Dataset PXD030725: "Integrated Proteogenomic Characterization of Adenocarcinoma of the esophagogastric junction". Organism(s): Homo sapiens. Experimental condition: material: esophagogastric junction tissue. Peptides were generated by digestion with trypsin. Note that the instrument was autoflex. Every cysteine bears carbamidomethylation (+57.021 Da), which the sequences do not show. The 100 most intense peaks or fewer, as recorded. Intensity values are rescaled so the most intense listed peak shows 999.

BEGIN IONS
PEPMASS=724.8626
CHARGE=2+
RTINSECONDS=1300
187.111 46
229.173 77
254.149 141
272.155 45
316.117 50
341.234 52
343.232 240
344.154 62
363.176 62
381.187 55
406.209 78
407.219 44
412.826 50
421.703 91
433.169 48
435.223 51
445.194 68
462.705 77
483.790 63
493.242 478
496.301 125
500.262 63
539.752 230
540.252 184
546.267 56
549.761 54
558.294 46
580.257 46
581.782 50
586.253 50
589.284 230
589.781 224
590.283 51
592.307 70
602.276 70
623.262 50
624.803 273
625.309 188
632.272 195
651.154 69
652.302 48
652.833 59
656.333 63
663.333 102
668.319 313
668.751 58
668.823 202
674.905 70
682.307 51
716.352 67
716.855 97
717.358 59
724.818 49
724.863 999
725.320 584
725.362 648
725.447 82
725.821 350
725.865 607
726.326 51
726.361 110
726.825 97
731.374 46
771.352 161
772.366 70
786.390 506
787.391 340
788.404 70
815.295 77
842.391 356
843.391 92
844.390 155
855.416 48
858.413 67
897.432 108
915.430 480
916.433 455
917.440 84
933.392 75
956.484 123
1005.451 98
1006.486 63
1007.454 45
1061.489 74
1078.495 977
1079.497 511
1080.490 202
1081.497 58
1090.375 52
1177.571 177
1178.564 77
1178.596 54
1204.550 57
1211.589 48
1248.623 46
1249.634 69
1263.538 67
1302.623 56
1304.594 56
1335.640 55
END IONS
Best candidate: LSAVYEGHVSCVK
ID confidence: 99%
Elemental formula: C63H101N17O20S; Error: -1.6 ppm; Matched intensity: 63%; Cleavages seen: 11 of 12; Precursor neutral mass: 1447.711 Da; Specificity: one end was not made by the enzyme; Order taken from the database: G7-H8
Interpreted peaks: b3-H2O+ at 254.149; b3+ at 272.155; int GHVS at 381.187; y3+ at 406.209; y4+ at 493.242; y9++ at 539.752; y9++ isotope at 540.252; y10++ at 589.284; y10++ isotope at 589.781; y10++ 2nd isotope at 590.283; y5+ at 592.307; b11++ at 602.276; y11++ at 624.803; y11++ isotope at 625.309; b6+ at 663.333; y12++ at 668.319; y12++ isotope at 668.823; p-NH3++ at 716.352; p-NH3++ isotope at 716.855; p-NH3++ 2nd isotope at 717.358; p++ at 724.863; p++ isotope at 725.362; p++ 2nd isotope at 725.865; p++ 3rd isotope at 726.361; y7+ at 786.390; y7+ isotope at 787.391; y8-H2O+ at 897.432; y8+ at 915.430; y8+ isotope at 916.433; y8+ 2nd isotope at 917.440; b9+ at 956.484; y9+ at 1078.495; y9+ isotope at 1079.497; y10+ at 1177.571; y10+ isotope at 1178.564; b12+ at 1302.623; y12+ at 1335.640